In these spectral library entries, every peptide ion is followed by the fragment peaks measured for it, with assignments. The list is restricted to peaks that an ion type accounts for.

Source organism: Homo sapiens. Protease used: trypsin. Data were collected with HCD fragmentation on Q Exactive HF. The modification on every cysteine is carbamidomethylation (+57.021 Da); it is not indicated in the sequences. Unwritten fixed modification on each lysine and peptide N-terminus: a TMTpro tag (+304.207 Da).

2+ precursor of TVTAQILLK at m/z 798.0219
301.151[0.04] <int(TAQ)>
305.215[0.42] <tag ion>
378.268[0.07] <a(1)>
406.262[0.53] <b(1)>
414.236[0.05] <int(TAQI)>
451.321[1.00] <y(1)>
477.335[0.08] <a(2)>
487.320[0.09] <b(2)-H2O>
505.331[0.38] <b(2)>
564.405[0.51] <y(2)>
588.368[0.07] <b(3)-H2O>
606.380[0.38] <b(3)>
649.423[0.05] <a(4)>
659.408[0.09] <b(4)-H2O>
677.419[0.35] <b(4)>
677.491[0.51] <y(3)>
777.481[0.12] <a(5)>
789.020[0.05] <prec-H2O++>
789.516[0.08] <prec-NH3++>
790.574[0.22] <y(4)>
805.475[0.89] <b(5)>
890.567[0.09] <a(6)>
901.614[0.08] <y(5)-NH3>
918.556[0.62] <b(6)>
989.674[0.14] <y(6)>
1031.644[0.56] <b(7)>
1090.718[0.15] <y(7)>
1144.728[0.23] <b(8)>
1189.788[0.06] <y(8)>
Match probability: 99%

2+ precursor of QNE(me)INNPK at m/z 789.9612
258.109[0.02] <int(NE(me))>
305.215[0.18] <tag ion>
405.279[0.08] <a(1)>
433.274[0.30] <b(1)>
451.321[0.17] <y(1)>
519.323[0.04] <a(2)>
547.318[0.20] <b(2)>
548.374[1.00] <y(2)>
644.407[0.02] <y(3)-H2O>
645.392[0.03] <y(3)-NH3>
662.418[0.12] <y(3)>
690.375[0.42] <b(3)>
759.437[0.05] <y(4)-NH3>
775.465[0.09] <a(4)>
776.461[0.22] <y(4)>
780.955[0.02] <prec-H2O++>
781.447[0.20] <prec-NH3++>
786.441[0.02] <b(4)-NH3>
803.460[0.25] <b(4)>
889.545[0.08] <y(5)>
900.478[0.02] <b(5)-NH3>
917.504[0.24] <b(5)>
1003.552[0.07] <a(6)>
1014.519[0.07] <b(6)-NH3>
1031.547[0.33] <b(6)>
1128.610[0.02] <b(7)>
1129.613[0.04] <y(7)-NH3>
1146.643[0.08] <y(7)>
Match probability: 90%

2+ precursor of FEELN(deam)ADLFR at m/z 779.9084
112.087[0.04] <imm. R-NH3>
120.081[0.20] <imm. F>
158.092[0.05] <y(1)-NH3>
175.119[0.34] <y(1)>
300.156[0.05] <int(LN(deam)A)>
302.098[0.08] <int(N(deam)AD)>
305.161[0.12] <y(2)-NH3>
305.215[0.16] <tag ion>
322.187[0.05] <y(2)>
424.289[0.08] <a(1)>
435.272[0.64] <y(3)>
452.284[0.23] <b(1)>
533.273[0.04] <y(4)-NH3>
550.300[0.04] <y(4)>
581.327[0.08] <b(2)>
621.337[1.00] <y(5)>
710.368[0.20] <b(3)>
718.350[0.04] <y(6)-H2O>
736.363[0.26] <y(6)>
823.452[0.10] <b(4)>
849.448[0.08] <y(7)>
938.480[0.15] <b(5)>
978.486[0.05] <y(8)>
1107.534[0.03] <y(9)>
1124.545[0.17] <b(7)>
Match probability: 99%

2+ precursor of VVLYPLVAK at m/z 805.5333
136.076[0.07] <imm. Y>
183.150[0.05] <int(PL-CO)>
211.144[0.09] <int(PL)>
213.160[0.02] <int(VL)>
305.215[0.34] <tag ion>
310.213[0.07] <int(PLV)>
374.208[0.02] <int(LYP)>
376.288[0.33] <a(1)>
404.283[1.00] <b(1)>
451.321[0.51] <y(1)>
473.279[0.02] <int(VLYP)>
475.358[0.06] <a(2)>
503.352[0.79] <b(2)>
522.358[0.55] <y(2)>
588.443[0.09] <a(3)>
616.436[0.96] <b(3)>
621.427[0.33] <y(3)>
734.512[0.09] <y(4)>
751.505[0.19] <a(4)>
779.501[0.67] <b(4)>
831.564[0.96] <y(5)>
876.558[0.03] <b(5)>
961.649[0.02] <a(6)>
989.638[0.08] <b(6)>
994.629[0.27] <y(6)>
1088.712[0.07] <b(7)>
1107.717[0.10] <y(7)>
1159.748[0.03] <b(8)>
1206.782[0.09] <y(8)>
Match probability: 99%

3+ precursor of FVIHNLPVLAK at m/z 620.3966
110.072[0.96] <imm. H>
169.134[0.19] <int(PV-CO)>
197.129[0.15] <int(PV)>
224.115[0.02] <int(HN-CO)>
251.150[0.02] <int(IH)>
252.109[0.17] <int(HN)>
305.215[0.07] <tag ion>
310.213[0.06] <int(LPV)>
365.194[0.06] <int(IHN)>
381.250[0.02] <int(PVLA)>
401.251[0.58] <b(4)++>
416.285[0.02] <y(5)++>
424.288[0.03] <a(1)>
449.267[0.03] <b(5)-H2O++>
451.321[0.36] <y(1)>
452.283[0.20] <b(1)>
458.273[0.73] <b(5)++>
506.306[0.02] <b(6)-NH3++>
514.815[0.13] <b(6)++>
522.358[0.40] <y(2)>
551.352[0.52] <b(2)>
563.342[0.02] <b(7)++>
635.442[0.37] <y(3)>
664.437[1.00] <b(3)>
734.511[0.10] <y(4)>
773.501[0.03] <a(4)>
801.496[0.07] <b(4)>
831.564[0.41] <y(5)>
887.543[0.02] <a(5)>
915.539[0.07] <b(5)>
944.650[0.02] <y(6)>
1028.623[0.02] <b(6)>
Match probability: 99%